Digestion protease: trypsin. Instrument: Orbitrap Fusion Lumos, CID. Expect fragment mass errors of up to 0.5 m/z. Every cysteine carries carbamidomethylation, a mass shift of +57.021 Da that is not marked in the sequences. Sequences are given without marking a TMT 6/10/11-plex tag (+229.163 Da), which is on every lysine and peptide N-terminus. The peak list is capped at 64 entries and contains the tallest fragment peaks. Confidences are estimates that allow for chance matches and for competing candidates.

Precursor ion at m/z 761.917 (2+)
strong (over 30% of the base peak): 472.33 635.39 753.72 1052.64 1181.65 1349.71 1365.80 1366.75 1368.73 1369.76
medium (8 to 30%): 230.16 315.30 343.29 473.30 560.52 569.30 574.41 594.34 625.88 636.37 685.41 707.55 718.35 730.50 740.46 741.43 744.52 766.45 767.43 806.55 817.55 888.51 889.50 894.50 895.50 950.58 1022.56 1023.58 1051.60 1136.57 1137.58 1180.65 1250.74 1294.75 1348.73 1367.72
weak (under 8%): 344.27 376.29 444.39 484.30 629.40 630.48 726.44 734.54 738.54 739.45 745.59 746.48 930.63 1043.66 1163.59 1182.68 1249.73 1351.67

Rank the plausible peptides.
- IEYMQQNLVR (99%)

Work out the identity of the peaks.
* 315.30 = a1
* 343.29 = b1
* 444.39 = a2
* 472.33 = b2
* 473.30 = b2 iso1
* 484.30 = y4-NH3
* 629.40 = y5
* 635.39 = b3
* 738.54 = a4
* 739.45 = y6-H2O
* 740.46 = y6-NH3
* 766.45 = b4
* 888.51 = y7
* 894.50 = b5
* 1022.56 = b6
* 1051.60 = y8
* 1136.57 = b7
* 1163.59 = y9-NH3
* 1180.65 = y9
* 1249.73 = b8
* 1348.73 = b9

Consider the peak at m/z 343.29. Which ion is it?
m/z 343.29 = b1; the first residue (I), charge 1+.

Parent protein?
Box C/D snoRNA protein 1 (ZNHIT6, Q9NWK9), residues 407 to 416.

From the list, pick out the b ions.
b1, b2, b3, b4, b5, b6, b7, b8 and b9.